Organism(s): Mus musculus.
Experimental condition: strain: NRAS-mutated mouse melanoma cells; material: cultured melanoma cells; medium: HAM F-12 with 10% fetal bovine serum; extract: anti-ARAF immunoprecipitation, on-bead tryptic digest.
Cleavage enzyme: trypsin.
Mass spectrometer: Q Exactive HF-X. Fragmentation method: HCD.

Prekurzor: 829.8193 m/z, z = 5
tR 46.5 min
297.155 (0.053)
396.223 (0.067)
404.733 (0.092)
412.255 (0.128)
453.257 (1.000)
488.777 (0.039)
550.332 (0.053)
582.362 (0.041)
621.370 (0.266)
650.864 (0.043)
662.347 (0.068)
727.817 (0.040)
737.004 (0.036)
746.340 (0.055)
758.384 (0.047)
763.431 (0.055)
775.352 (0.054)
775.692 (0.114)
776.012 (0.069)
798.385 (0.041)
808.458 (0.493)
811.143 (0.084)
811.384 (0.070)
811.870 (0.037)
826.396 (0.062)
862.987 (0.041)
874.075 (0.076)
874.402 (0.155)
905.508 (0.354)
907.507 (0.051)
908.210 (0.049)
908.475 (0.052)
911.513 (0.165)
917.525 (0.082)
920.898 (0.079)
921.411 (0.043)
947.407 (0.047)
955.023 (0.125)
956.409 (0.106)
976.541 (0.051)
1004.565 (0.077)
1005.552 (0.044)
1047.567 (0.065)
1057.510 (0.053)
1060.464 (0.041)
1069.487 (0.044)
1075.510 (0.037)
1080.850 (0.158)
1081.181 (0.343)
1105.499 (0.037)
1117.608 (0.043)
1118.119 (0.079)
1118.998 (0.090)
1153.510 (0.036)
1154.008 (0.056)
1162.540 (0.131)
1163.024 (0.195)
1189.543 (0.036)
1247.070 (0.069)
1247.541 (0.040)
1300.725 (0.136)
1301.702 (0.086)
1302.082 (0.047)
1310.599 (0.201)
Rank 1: DGTGWASKQEQHEEEKAPEVSPAQPKPGVAAPPEVAPAPK [very likely]
Mods: none | Elemental formula: C182H282N50O61 | Mass error: +2.4 ppm | Intensity explained: 76% | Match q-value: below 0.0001 | Protein match: Protein PRRC2C (Prrc2c, Q3TLH4) | Residues: 82-121 | Species: Mus musculus | Order taken from the database: D1-E10, Q11-E13, E14-K16, P18-E19, A23-Q24, P25-K26, P27-V29, P33-E34, V35-A36, P37-K40
Explained peaks:
y4+ 412.255
y6+ 582.362
y8+ 808.458
y8++ 404.733
y9+ 905.508
y9++ 453.257
y10+ 976.541
y10++ 488.777
y11+ 1047.567
y14+ 1300.725
y14++ 650.864
y16++ 763.431
y18++ 862.987
y19++ 911.513
y20++ 955.023
y21++ 1004.565
y23++ 1117.608
b10+ 1060.464
b13++ 727.817
b16++ 920.898
b17++ 956.409
b19++ 1069.487
b20++ 1118.998
b20+++ 746.340
b21++ 1162.540
b21+++ 775.352
b24++ 1310.599
b24+++ 874.075
b31+++ 1080.850
y8-NH3++ 396.223
b17-H2O++ 947.407
b21-H2O++ 1153.510
b21-NH3++ 1154.008
b24-NH3++ 1302.082
precursor-NH3^5 826.396
internal PAQ 297.155
internal PKPGVA 550.332
b21+++ M+1 775.692
b24+++ M+1 874.402
b31+++ M+1 1081.181
y23++ M+1 1118.119